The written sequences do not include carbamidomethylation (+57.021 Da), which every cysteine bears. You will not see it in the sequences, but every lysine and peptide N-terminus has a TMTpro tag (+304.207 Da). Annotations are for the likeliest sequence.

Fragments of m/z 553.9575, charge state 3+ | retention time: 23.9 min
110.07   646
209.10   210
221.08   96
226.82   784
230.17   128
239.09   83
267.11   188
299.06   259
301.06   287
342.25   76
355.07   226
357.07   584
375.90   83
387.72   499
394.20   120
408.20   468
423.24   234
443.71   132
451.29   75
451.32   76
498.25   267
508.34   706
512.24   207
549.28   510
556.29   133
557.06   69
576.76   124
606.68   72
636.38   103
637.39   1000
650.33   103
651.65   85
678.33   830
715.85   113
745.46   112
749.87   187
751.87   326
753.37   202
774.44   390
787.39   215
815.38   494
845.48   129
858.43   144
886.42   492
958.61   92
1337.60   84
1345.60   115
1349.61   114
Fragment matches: 637.39 -> y3 | 678.33 -> b3 | 508.34 -> y2 | 110.07 -> imm(H) | 549.28 -> b2 | 387.72 -> y4++ | 815.38 -> b4 | 886.42 -> b5 | 408.20 -> b4++ | 774.44 -> y4 | 423.24 -> y5++ | 787.39 -> a4 | 209.10 -> internal HA | 512.24 -> b6++ | 267.11 -> internal EH | 858.43 -> a5 | 556.29 -> y7++ | 443.71 -> b5++ | 845.48 -> y5 | 576.76 -> b7++ | 650.33 -> a3 | 451.32 -> y1
Candidate sequences:
* EDEHAHEGK - 0.99
Mass error: -0.2 ppm | Share of listed intensity explained: 63% | Cleavages seen: 7 of 8 | Precursor neutral mass: 1658.851 Da | Order not fixed by the main ion series: E1-D2

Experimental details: Digest: trypsin. Spectra from Orbitrap Fusion Lumos.